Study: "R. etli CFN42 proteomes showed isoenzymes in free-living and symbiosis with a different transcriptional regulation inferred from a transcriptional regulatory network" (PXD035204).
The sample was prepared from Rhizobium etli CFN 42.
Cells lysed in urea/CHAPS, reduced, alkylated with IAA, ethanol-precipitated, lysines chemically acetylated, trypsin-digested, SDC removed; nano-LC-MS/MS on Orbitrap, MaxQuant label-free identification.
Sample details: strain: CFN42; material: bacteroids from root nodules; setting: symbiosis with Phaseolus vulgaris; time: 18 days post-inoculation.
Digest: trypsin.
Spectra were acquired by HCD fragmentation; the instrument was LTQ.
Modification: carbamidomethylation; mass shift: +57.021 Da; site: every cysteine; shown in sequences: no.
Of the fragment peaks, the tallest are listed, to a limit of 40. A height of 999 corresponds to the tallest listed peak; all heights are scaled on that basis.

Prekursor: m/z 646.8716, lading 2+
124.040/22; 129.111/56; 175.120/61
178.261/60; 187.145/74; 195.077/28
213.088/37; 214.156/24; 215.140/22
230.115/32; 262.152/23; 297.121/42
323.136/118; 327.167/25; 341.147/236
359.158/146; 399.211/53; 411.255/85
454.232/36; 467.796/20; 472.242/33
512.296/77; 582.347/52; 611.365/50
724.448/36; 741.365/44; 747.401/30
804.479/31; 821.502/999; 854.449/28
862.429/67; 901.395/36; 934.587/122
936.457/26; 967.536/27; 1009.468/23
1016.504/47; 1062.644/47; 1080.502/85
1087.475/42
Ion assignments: 821.502: y7, 341.147: b3-H2O, 359.158: b3, 934.587: y8, 411.255: y7 2+, 512.296: y4, 175.120: y1, 399.211: y3, 582.347: y10 2+, 611.365: y5, 1062.644: y9, 213.088: b2-H2O, 724.448: y6, 454.232: b4-H2O, 472.242: b4, 230.115: internal TQ, 804.479: y7-NH3, 262.152: y2, 467.796: y8 2+
Candidate: ETQLPLVIHSR (0.99)
Precursor error: +2.9 ppm
Intensity explained: 70%
Bonds covered: 10 of 10
Protein: Deoxyribonuclease protein, TatD family (RHE_CH02156, Q2K897)
Organism: Rhizobium etli
Precursor neutral mass: 1291.729 Da
Residues the ladder does not order: none
Probably mixed in: TIAM(+15.99)DSSEGLVR (2+), giving 215.140: b2, 747.401: y7, 862.429: y8, 1009.468: y9, 1080.502: y10